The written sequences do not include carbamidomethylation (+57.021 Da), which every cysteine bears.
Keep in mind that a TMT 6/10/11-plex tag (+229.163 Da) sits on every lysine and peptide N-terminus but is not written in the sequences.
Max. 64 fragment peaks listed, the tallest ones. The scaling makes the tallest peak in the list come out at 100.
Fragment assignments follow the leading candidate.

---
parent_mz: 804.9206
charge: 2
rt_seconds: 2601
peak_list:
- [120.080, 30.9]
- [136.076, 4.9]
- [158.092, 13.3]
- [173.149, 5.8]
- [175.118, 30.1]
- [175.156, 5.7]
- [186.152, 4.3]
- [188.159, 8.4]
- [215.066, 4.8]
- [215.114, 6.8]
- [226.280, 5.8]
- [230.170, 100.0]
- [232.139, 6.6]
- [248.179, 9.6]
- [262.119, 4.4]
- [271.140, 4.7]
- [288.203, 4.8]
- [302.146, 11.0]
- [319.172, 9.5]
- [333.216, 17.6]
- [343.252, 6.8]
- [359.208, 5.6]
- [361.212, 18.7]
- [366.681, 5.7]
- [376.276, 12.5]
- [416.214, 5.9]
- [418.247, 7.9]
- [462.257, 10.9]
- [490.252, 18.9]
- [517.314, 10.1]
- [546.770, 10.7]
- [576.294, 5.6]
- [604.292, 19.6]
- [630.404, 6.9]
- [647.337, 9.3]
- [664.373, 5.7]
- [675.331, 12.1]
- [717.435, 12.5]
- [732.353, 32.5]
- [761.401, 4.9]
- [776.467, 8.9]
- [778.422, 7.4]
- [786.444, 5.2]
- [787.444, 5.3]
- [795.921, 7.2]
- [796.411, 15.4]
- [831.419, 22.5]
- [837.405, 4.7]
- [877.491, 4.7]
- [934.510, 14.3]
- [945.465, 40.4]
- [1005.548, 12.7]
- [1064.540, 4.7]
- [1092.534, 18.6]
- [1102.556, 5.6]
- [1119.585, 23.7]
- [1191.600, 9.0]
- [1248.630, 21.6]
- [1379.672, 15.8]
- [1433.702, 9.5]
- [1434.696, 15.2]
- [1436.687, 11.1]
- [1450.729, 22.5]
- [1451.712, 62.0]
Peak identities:
y1: 175.12
y2: 232.14
y3: 319.17
y4: 418.25
y5: 517.31
y6: 664.37
y7: 778.42
y8: 877.49
y9: 934.51
y10: 1005.55
y11: 1119.59
y12: 1248.63
b1: 361.21
b2: 490.25
b3: 604.29
b4: 675.33
b5: 732.35
b6: 831.42
b7: 945.47
b8: 1092.53
b9: 1191.60
y1-NH3: 158.09
y2-NH3: 215.11
y3-NH3: 302.15
y7-NH3: 761.40
y11-NH3: 1102.56
a1: 333.22
a2: 462.26
a3: 576.29
a4: 647.34
a8: 1064.54
precursor-H2O++: 795.92
precursor-NH3++: 796.41
int NF: 262.12
int GVN: 271.14
F immonium: 120.08
cleaved tag: 230.17
Leading candidate: MENAGVNFVVSGR
Conf.: confident, 99%
Modified residues: only the fixed ones | Error: -1.6 ppm | Intensity explained: 68% | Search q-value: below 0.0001 | Protein: Trinucleotide repeat-containing gene 6B protein (TNRC6B, Q9UPQ9) | Position in protein: 350-362 | Organism: Homo sapiens | Neutral mass: 1607.827 Da

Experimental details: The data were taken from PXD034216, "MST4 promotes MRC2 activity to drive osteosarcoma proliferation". The sample analysed here came from Homo sapiens. Recorded for this sample: strain: SaOS-2; material: osteosarcoma cells; tmt mix: MST4 overexpression and empty vector control, three replicates each. The proteins had been digested by trypsin. Instrument = Orbitrap Fusion; fragmentation = HCD.